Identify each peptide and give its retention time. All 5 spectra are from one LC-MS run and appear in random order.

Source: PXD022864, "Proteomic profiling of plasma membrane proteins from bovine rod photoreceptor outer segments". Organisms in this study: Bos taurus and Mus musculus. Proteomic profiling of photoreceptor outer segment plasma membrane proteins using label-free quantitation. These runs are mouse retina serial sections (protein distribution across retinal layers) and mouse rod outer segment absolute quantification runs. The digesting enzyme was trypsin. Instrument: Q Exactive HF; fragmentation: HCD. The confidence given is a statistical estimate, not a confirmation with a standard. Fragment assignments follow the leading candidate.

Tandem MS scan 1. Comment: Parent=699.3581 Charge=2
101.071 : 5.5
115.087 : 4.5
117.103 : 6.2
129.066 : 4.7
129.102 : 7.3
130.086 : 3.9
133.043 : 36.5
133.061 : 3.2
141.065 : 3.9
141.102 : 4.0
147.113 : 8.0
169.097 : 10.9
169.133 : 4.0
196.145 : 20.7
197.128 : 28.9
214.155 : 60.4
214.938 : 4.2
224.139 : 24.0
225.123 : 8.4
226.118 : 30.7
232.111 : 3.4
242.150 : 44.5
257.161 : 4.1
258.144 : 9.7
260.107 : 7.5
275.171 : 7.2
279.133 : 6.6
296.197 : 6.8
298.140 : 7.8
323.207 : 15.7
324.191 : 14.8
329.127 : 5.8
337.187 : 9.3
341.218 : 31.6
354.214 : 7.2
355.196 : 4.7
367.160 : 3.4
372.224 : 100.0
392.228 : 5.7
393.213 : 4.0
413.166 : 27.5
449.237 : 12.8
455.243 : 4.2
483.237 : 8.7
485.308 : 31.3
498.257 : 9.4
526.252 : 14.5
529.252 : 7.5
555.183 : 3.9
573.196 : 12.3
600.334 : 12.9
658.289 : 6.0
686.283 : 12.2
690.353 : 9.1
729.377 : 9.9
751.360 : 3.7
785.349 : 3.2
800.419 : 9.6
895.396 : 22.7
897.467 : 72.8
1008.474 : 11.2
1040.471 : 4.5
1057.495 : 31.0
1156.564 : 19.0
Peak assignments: 147.113 [y1 +K], 275.171 [y2 +Q], 372.224 [y3 +P], 485.308 [y4 +L], 600.334 [y5 +D], 729.377 [y6 +E], 800.419 [y7 +A], 897.467 [y8 +P], 449.237 [y8^2], 1057.495 [y9 +C[Carbamidomethyl]], 529.252 [y9^2], 1156.564 [y10 +V], 242.150 [b2 +QL], 341.218 [b3 +V], 129.102 [y1-H2O], 130.086 [y1-NH3], 257.161 [y2-H2O], 258.144 [y2-NH3], 354.214 [y3-H2O], 355.196 [y3-NH3], 1040.471 [y9-NH3], 224.139 [b2-H2O], 225.123 [b2-NH3], 323.207 [b3-H2O], 324.191 [b3-NH3], 483.237 [b4-H2O], 895.396 [b8-H2O], 1008.474 [b9-H2O], 101.071 [a1], 214.155 [a2], 690.353 [prec-H2O^2], 141.102 [PA-CO internal], 169.097 [PA internal], 226.118 [PQ internal], 232.111 [VC[Carbamidomethyl]-CO internal], 260.107 [VC[Carbamidomethyl] internal], 298.140 [PAE internal], 329.127 [C[Carbamidomethyl]PA internal], 413.166 [PAED internal], 526.252 [PAEDL internal], 133.043 [immonium C(cam)]
Rank 1: QLVC[Carbamidomethyl]PAEDLPQK (0.99)
tR = 51.8 min

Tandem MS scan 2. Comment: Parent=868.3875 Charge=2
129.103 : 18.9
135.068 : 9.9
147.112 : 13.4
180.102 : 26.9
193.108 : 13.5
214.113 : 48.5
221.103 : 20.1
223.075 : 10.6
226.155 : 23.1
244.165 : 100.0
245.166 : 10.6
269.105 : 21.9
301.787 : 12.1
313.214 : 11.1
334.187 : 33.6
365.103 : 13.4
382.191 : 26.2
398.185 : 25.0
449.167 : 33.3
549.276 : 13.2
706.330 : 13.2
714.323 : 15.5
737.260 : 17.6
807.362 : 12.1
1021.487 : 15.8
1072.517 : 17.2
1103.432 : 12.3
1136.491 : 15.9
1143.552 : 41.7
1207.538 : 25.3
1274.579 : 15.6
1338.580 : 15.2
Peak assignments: 147.112 [y1 +K], 244.165 [y2 +P], 549.276 [y5 +GTM[Oxidation]], 807.362 [y7 +EE], 1021.487 [y9 +TI], 1136.491 [y10 +D], 1207.538 [y11 +A], 1338.580 [y12 +M], 398.185 [b3 +LM[Oxidation]H], 129.103 [y1-H2O], 226.155 [y2-H2O], 1072.517 [y10-CH4SO], 1143.552 [y11-CH4SO], 334.187 [b3-CH4SO]
Rank 1: LM[Oxidation]HMADTIEEGTM[Oxidation]PK (0.85); else LMHM[Oxidation]ADTIEEGTM[Oxidation]PK (0.15)
tR = 44.9 min

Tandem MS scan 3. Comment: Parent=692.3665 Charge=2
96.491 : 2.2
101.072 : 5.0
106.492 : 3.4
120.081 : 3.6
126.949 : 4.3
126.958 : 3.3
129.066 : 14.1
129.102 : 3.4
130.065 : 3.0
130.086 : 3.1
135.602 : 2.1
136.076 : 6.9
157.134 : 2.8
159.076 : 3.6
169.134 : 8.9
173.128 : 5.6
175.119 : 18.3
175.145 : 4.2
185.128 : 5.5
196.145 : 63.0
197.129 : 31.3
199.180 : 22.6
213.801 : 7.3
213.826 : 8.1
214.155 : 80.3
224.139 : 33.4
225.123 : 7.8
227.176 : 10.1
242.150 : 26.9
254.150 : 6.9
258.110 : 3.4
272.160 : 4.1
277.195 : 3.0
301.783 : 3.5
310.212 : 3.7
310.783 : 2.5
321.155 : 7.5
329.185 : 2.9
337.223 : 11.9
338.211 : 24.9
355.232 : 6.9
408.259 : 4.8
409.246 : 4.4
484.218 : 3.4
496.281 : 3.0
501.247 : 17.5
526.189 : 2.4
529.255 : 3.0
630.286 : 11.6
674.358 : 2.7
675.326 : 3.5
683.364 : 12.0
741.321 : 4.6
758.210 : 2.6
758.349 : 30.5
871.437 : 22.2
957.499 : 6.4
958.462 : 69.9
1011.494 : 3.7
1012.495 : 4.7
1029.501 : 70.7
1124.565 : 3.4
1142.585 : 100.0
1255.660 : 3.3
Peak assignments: 175.119 [y1 +R], 501.247 [y3 +YY], 630.286 [y4 +E], 758.349 [y5 +Q], 871.437 [y6 +L], 958.462 [y7 +S], 1029.501 [y8 +A], 1142.585 [y9 +L], 1255.660 [y10 +I], 242.150 [b2 +QI], 355.232 [b3 +L], 321.155 [y2-NH3], 484.218 [y3-NH3], 741.321 [y5-NH3], 1011.494 [y8-H2O], 1124.565 [y9-H2O], 224.139 [b2-H2O], 225.123 [b2-NH3], 337.223 [b3-H2O], 338.211 [b3-NH3], 408.259 [b4-H2O], 409.246 [b4-NH3], 496.281 [b5-NH3], 101.072 [a1], 214.155 [a2], 683.364 [prec-H2O^2], 157.134 [LA-CO internal], 159.076 [AS internal], 185.128 [LA internal], 199.180 [IL-CO internal], 227.176 [IL internal], 254.150 [LAS-H2O internal], 258.110 [QE internal], 272.160 [LAS internal], 136.076 [immonium Y]
Rank 1: QILASLQEYYR (0.99)
tR = 70.7 min

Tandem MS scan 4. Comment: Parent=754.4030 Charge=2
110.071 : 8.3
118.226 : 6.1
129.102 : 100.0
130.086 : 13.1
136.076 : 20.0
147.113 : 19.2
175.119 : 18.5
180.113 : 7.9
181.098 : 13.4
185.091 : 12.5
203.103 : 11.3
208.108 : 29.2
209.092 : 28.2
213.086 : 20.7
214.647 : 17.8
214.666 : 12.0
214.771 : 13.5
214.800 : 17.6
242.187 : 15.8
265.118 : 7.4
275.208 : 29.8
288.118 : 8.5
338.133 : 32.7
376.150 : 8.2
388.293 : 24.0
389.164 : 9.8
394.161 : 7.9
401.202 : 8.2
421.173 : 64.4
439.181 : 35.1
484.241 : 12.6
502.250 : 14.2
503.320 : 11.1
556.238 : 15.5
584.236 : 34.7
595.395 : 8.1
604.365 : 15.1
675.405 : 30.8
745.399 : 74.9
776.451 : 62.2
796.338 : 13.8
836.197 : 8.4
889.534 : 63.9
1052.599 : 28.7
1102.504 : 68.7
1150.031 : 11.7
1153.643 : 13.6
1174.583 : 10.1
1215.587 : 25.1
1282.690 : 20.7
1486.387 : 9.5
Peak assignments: 147.113 [y1 +K], 275.208 [y2 +K], 388.293 [y3 +L], 503.320 [y4 +D], 604.365 [y5 +T], 675.405 [y6 +A], 776.451 [y7 +T], 889.534 [y8 +L], 1052.599 [y9 +Y], 1153.643 [y10 +T], 1282.690 [y11 +E], 129.102 [y1-H2O], 130.086 [y1-NH3], 208.108 [b2-H2O], 209.092 [b2-NH3], 338.133 [b3-NH3], 439.181 [b4-NH3], 1102.504 [b10-H2O], 1215.587 [b11-H2O], 745.399 [prec-H2O^2], 242.187 [LK internal], 265.118 [TY internal], 288.118 [ATD internal], 376.150 [ETY-H2O internal], 389.164 [TATD internal], 394.161 [ETY internal], 401.202 [ATDL internal], 136.076 [immonium Y]
Rank 1: QPETYLTATDLKK (0.99)
tR = 47.8 min

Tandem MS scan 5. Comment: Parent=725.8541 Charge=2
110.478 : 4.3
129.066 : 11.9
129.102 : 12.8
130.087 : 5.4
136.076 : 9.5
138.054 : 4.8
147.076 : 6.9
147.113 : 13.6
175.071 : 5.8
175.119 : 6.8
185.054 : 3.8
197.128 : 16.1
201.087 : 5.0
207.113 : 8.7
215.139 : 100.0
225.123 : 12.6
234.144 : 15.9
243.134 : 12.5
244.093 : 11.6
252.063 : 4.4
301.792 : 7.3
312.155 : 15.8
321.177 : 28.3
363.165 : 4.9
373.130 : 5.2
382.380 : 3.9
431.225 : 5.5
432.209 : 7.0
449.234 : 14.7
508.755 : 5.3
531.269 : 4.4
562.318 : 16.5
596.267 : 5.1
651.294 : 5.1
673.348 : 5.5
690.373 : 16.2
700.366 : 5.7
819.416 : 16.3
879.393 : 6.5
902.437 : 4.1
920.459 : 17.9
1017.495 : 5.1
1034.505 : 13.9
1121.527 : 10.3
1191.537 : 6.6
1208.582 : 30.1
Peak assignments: 147.113 [y1 +K], 234.144 [y2 +S], 321.177 [y3 +S], 449.234 [y4 +Q], 562.318 [y5 +L], 690.373 [y6 +Q], 819.416 [y7 +E], 920.459 [y8 +T], 1034.505 [y9 +N], 1121.527 [y10 +S], 1208.582 [y11 +S], 243.134 [b2 +EI], 129.102 [y1-H2O], 130.087 [y1-NH3], 431.225 [y4-H2O], 432.209 [y4-NH3], 673.348 [y6-NH3], 1017.495 [y9-NH3], 508.755 [y9-H2O^2], 1191.537 [y11-NH3], 596.267 [y11-NH3^2], 225.123 [b2-H2O], 312.155 [b3-H2O], 215.139 [a2], 147.076 [SS-CO internal], 175.071 [SS internal]
Rank 1: EISSNTEQLQSSK (0.99)
tR = 30.3 min